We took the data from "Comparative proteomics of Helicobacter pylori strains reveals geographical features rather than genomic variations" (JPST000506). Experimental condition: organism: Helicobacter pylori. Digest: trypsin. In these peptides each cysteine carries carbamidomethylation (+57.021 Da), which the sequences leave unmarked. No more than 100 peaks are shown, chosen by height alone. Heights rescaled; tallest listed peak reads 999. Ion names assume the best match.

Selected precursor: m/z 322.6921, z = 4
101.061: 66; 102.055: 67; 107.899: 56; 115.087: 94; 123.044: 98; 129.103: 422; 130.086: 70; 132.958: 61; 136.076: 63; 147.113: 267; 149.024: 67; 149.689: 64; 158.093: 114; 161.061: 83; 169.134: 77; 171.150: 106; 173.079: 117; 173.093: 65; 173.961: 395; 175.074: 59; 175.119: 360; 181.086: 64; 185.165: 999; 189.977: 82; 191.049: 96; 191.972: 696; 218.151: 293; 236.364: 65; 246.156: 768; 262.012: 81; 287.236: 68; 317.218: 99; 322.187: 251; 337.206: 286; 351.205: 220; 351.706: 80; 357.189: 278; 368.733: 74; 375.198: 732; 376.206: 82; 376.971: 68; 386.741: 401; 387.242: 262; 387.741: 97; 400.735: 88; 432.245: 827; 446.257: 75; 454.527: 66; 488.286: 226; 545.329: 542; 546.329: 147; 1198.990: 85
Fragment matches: y1 +R 175.119; y2 +A 246.156; y3 +E 375.198; y4 +I 488.286; b6 2+ 351.205; b7 2+ +V 400.735; y1-NH3 158.093; y3-H2O 357.189; immonium E 102.055; b6 2+ iso1 351.706; y3 iso1 376.206
ID: KM[Oxidation]TKPVVIEAR
Reliability: very strong, 99%
Modifications: oxidation on M2; Chemical formula: C56H102N16O16S; Measured neutral mass: 1286.739 Da; Order taken from the database: K1-V6